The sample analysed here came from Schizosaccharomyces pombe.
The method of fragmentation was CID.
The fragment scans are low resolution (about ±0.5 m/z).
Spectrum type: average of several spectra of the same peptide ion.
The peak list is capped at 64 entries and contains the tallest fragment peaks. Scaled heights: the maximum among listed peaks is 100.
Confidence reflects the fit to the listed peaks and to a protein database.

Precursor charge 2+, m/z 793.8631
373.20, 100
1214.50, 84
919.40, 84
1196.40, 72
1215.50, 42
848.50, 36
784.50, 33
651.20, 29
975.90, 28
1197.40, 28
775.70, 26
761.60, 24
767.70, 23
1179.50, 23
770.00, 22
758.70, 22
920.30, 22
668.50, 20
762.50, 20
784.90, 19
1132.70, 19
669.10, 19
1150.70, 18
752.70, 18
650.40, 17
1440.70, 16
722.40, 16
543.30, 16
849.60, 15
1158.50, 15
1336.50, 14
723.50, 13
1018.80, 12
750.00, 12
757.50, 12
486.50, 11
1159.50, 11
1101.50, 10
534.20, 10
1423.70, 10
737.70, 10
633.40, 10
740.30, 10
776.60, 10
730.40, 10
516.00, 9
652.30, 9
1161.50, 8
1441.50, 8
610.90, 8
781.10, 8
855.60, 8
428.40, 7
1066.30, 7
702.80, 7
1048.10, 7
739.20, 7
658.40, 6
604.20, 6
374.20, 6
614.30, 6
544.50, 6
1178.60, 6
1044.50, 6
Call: SYGM(+15.99)NVASM(+15.99)AGLPEK - 0.99
Calculated monoisotopic mass: 1585.7116 Da
Explained intensity: 56%
Backbone bonds with an ion: 11 of 14
Protein: DNA mismatch repair protein msh6 (msh6, O74502)
Protein's organism: Schizosaccharomyces pombe
Fragment ions: 373.20 (y3), 486.50 (y4), 543.30 (y5), 614.30 (y6), 761.60 (y7), 848.50 (y8), 919.40 (y9), 1018.80 (y10), 1132.70 (y11), 1336.50 (y13), 669.10 (y13++), 668.50 (b6), 739.20 (b7), 1044.50 (b10), 1101.50 (b11), 1214.50 (b12), 1440.70 (b14), 650.40 (b6-H2O), 651.20 (b6-NH3), 722.40 (b7-NH3), 1423.70 (b14-NH3), 784.50 (precursor-H2O++), 374.20 (y3 iso1), 652.30 (b6-NH3 iso1), 849.60 (y8 iso1), 920.30 (y9 iso1), 1215.50 (b12 iso1), 1441.50 (b14 iso1)